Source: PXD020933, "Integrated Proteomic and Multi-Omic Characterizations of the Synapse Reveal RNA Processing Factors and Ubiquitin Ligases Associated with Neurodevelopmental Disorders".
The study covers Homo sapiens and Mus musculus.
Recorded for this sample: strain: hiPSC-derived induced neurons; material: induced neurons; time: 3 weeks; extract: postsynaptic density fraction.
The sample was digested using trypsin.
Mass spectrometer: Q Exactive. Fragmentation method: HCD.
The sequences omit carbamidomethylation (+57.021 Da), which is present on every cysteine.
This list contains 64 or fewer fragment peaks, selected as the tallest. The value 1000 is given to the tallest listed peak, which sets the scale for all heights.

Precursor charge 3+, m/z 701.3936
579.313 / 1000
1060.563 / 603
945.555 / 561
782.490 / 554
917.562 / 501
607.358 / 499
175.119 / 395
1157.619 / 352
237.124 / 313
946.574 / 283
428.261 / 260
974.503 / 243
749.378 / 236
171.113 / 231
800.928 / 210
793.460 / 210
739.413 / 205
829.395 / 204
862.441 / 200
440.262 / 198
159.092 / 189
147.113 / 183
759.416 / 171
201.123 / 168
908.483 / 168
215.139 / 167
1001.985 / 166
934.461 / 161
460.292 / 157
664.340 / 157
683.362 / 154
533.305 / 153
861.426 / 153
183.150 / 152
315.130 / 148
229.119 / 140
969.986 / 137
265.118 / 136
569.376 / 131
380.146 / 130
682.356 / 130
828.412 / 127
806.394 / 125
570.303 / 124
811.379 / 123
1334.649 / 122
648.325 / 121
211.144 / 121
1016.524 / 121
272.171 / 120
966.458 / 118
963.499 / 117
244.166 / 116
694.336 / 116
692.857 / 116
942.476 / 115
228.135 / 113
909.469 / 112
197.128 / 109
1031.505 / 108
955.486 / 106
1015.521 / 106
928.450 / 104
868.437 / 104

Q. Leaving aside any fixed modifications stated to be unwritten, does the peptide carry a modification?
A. Nope.

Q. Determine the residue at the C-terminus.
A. The residue is arginine (R).

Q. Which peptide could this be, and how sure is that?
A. RVLVTVNYPPTITDVTSAR
Chance of being right: 99%

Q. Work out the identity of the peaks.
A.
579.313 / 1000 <y11 2+>
1060.563 / 603 <y10>
945.555 / 561 <b8>
782.490 / 554 <b7>
917.562 / 501 <a8>
607.358 / 499 <unknown>
175.119 / 395 <y1>
1157.619 / 352 <y11>
237.124 / 313 <unknown>
946.574 / 283 <unknown>
428.261 / 260 <unknown>
974.503 / 243 <unknown>
749.378 / 236 <y7>
171.113 / 231 <unknown>
800.928 / 210 <unknown>
793.460 / 210 <unknown>
739.413 / 205 <unknown>
829.395 / 204 <unknown>
862.441 / 200 <unknown>
440.262 / 198 <unknown>
159.092 / 189 <unknown>
147.113 / 183 <unknown>
759.416 / 171 <unknown>
201.123 / 168 <unknown>
908.483 / 168 <unknown>
215.139 / 167 <unknown>
1001.985 / 166 <unknown>
934.461 / 161 <unknown>
460.292 / 157 <unknown>
664.340 / 157 <unknown>
683.362 / 154 <unknown>
533.305 / 153 <y5>
861.426 / 153 <unknown>
183.150 / 152 <unknown>
315.130 / 148 <unknown>
229.119 / 140 <unknown>
969.986 / 137 <unknown>
265.118 / 136 <unknown>
569.376 / 131 <b5>
380.146 / 130 <unknown>
682.356 / 130 <unknown>
828.412 / 127 <unknown>
806.394 / 125 <unknown>
570.303 / 124 <y11-H2O 2+>
811.379 / 123 <unknown>
1334.649 / 122 <unknown>
648.325 / 121 <unknown>
211.144 / 121 <unknown>
1016.524 / 121 <unknown>
272.171 / 120 <unknown>
966.458 / 118 <unknown>
963.499 / 117 <unknown>
244.166 / 116 <unknown>
694.336 / 116 <unknown>
692.857 / 116 <unknown>
942.476 / 115 <unknown>
228.135 / 113 <unknown>
909.469 / 112 <unknown>
197.128 / 109 <unknown>
1031.505 / 108 <unknown>
955.486 / 106 <unknown>
1015.521 / 106 <unknown>
928.450 / 104 <unknown>
868.437 / 104 <unknown>

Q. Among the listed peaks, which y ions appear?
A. y1, y5, y7, y10 and y11.